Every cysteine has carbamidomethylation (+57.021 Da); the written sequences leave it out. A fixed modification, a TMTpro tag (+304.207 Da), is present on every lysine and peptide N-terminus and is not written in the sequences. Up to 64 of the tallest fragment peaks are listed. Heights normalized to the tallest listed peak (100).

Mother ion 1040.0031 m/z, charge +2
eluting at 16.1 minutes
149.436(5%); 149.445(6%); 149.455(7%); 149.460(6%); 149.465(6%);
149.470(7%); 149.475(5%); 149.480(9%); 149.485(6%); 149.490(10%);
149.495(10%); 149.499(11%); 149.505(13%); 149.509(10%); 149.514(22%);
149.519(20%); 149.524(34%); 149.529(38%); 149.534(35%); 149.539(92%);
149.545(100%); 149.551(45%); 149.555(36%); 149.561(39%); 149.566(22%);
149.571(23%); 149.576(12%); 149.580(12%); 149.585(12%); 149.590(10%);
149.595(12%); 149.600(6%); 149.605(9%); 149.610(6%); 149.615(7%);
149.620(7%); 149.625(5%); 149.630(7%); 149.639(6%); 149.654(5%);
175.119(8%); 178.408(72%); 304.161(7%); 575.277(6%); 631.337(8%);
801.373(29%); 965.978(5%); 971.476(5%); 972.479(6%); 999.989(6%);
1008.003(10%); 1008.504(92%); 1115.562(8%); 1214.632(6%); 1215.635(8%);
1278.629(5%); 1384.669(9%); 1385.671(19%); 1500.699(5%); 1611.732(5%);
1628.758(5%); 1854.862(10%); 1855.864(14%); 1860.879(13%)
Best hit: M[+15.9949]QDAENVAVPEAAEER [90%]
Monoisotopic mass: 2077.9911 Da
Precursor error: +0.3 ppm
Share of listed intensity explained: 10%
Protein match: Eukaryotic translation initiation factor 3 subunit B (EIF3B, P55884)
Protein positions: 1-16
Taxon: Homo sapiens
Order taken from the database: M1-D3, A4-V7, A8-V9, P10-E11, A12-E14
Peaks accounted for:
175.119	y1
304.161	y2
575.277	y5
631.337	b3-CH4SO
801.373	y7
971.476	y9
1008.003	p-CH4SO++
1115.562	b8-CH4SO
1214.632	b9-CH4SO
1215.635	b9-CH4SO iso1
1278.629	b9
1384.669	y13

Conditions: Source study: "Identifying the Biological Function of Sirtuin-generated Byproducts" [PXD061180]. Organism of origin: Homo sapiens. enzyme=trypsin. These are HCD spectra acquired on Orbitrap Fusion Lumos.